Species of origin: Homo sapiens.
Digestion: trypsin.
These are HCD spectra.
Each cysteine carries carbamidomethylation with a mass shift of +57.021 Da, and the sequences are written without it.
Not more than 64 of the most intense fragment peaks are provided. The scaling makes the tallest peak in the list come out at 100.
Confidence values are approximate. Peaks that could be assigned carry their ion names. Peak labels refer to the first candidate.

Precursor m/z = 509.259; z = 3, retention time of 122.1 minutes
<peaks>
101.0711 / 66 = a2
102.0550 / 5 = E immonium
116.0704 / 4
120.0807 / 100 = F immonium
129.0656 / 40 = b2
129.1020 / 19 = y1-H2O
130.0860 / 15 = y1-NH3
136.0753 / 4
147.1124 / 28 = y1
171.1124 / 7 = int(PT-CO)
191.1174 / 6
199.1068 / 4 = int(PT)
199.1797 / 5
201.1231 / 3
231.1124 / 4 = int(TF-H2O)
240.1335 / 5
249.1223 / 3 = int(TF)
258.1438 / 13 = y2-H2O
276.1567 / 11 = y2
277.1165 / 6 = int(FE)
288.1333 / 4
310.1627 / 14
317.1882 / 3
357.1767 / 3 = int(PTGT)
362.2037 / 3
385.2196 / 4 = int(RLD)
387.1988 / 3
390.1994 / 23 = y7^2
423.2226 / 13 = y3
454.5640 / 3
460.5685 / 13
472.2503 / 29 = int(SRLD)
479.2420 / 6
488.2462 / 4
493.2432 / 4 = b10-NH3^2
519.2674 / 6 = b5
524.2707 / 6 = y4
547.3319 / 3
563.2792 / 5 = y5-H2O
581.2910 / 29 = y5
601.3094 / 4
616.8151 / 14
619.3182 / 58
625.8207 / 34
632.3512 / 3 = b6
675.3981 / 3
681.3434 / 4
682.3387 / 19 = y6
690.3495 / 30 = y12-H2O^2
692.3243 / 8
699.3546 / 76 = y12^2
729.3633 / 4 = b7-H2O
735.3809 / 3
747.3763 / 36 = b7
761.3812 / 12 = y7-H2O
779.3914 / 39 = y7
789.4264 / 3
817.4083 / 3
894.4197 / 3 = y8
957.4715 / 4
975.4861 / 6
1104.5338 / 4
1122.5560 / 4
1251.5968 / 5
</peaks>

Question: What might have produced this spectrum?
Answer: GAFSRLDPTGTFEK
Reliability: firm

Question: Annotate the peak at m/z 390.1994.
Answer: The peak at m/z 390.1994 is assigned to y7^2, which represents the last 7 residues (PTGTFEK), charge 2+.

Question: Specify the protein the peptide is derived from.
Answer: 2,4-dienoyl-CoA reductase [(3E)-enoyl-CoA-producing], mitochondrial (DECR1, Q16698), residues 247 to 260.

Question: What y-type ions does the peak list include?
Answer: y1, y2, y3, y4, y5, y6, y7, y8 and y12.

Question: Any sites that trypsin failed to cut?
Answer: 1 (after R5).